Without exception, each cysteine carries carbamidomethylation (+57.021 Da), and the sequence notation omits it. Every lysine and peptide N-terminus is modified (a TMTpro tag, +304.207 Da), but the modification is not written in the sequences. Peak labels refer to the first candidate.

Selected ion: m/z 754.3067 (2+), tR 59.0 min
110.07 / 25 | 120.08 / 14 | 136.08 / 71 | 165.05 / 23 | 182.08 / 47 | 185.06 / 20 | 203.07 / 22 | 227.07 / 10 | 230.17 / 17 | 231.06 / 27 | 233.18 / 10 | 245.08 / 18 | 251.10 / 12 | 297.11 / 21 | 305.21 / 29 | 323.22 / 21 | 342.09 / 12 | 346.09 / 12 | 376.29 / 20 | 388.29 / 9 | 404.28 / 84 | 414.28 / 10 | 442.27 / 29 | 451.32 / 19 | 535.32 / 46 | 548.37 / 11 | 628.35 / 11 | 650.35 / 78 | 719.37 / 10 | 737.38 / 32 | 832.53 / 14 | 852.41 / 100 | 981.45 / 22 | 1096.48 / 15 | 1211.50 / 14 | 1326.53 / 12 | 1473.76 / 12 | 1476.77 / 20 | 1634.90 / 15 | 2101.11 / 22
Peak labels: 182.08 is y1 | 297.11 is y2 | 404.28 is b1 | 535.32 is b2 | 650.35 is b3 | 737.38 is b4 | 852.41 is b5 | 981.45 is b6 | 1096.48 is b7 | 1211.50 is b8 | 1326.53 is b9 | 719.37 is b4-H2O | 376.29 is a1 | 185.06 is DS-H2O internal | 203.07 is DS internal | 227.07 is DE-H2O internal | 231.06 is DD internal | 245.08 is DE internal | 346.09 is DDD internal | 136.08 is imm(Y) | 305.21 is intact tag
Candidates, best first: {"VMDSDEDDDY": "99%"}
Mods: only the fixed ones
Formula: C55[13C]7H91N11[15N]2O28S
Precursor error: -0.3 ppm
Intensity explained: 70%
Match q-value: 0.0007
Precursor neutral mass: 1506.599 Da
Stretches of unproven order: none

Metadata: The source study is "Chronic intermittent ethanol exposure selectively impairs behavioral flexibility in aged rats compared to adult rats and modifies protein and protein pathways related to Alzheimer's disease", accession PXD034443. Sample origin: Rattus norvegicus. Conditions of this sample: material: hippocampus; time: aged (70 weeks old at start); tmt mix: ethanol gavage and water gavage rats; fraction: 22. Digestion was done with trypsin. Recorded on Q Exactive HF.